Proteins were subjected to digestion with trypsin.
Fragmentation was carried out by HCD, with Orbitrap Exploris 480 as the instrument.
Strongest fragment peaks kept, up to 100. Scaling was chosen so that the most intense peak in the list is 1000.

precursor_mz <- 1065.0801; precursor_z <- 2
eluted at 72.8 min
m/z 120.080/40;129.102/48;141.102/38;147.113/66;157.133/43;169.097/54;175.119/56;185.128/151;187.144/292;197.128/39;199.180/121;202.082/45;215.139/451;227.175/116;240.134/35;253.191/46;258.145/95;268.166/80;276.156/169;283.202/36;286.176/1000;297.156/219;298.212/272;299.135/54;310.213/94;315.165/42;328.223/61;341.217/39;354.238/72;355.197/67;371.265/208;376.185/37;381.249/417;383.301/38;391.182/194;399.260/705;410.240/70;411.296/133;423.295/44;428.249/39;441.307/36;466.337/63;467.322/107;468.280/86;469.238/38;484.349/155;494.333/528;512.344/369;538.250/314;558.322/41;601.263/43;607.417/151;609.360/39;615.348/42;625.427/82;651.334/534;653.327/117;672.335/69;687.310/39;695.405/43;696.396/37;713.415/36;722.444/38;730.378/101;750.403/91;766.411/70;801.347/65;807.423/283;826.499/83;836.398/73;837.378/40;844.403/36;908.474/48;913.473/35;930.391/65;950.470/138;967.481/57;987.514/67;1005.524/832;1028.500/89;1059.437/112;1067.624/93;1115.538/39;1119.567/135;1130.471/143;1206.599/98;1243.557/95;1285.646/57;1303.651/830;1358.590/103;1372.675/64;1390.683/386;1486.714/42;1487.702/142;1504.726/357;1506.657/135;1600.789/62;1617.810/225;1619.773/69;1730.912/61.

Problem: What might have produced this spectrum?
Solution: TIALLLNSPSNPTGVLFDEK, probability 0.99

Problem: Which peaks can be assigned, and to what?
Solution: 286.176 = b3; 1005.524 = y9; 1303.651 = y12; 399.260 = b4; 651.334 = y5; 494.333 = b5-H2O; 215.139 = b2; 381.249 = b4-H2O; 1390.683 = y13; 512.344 = b5; 1504.726 = y14; 538.250 = y4; 187.144 = a2; 807.423 = y7; 298.212 = int(IAL); 1617.810 = y15; 297.156 = int(LNS-H2O); 371.265 = a4; 391.182 = y3; 276.156 = y2; 484.349 = a5; 185.128 = int(IA); 607.417 = b6-H2O; 1487.702 = y14-NH3; 1119.567 = y10; 411.296 = int(IALL); 199.180 = int(LL-CO); 227.175 = int(LL); 1206.599 = y11; 258.145 = y2-H2O; 750.403 = y6; 468.280 = int(PTGVL); 826.499 = b8; 625.427 = b6; 268.166 = b3-H2O; 355.197 = int(PTGV); 987.514 = y9-H2O; 147.113 = y1; 1372.675 = y13-H2O; 1600.789 = y15-NH3; 1285.646 = y12-H2O; 299.135 = int(NSP); 908.474 = y8; 129.102 = y1-H2O; 202.082 = int(NS); 157.133 = int(IA-CO); 615.348 = int(PTGVLF); 315.165 = int(LNS); 1486.714 = y14-H2O; 120.080 = immonium F; 428.249 = int(LLNS); 197.128 = b2-H2O; 341.217 = int(LLN); 722.444 = b7-NH3; 376.185 = int(LFD)

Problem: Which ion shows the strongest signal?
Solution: m/z 286.176, ion b3, the first 3 residues (TIA), charge 1+.

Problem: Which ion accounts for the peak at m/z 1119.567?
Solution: m/z 1119.567: y10, the last 10 residues (NPTGVLFDEK), charge 1+.

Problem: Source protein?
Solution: Aminotransferase (GQ588_02985, A0A857DFL7), residues 163 to 182.

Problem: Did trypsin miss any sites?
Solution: Missed sites: 0.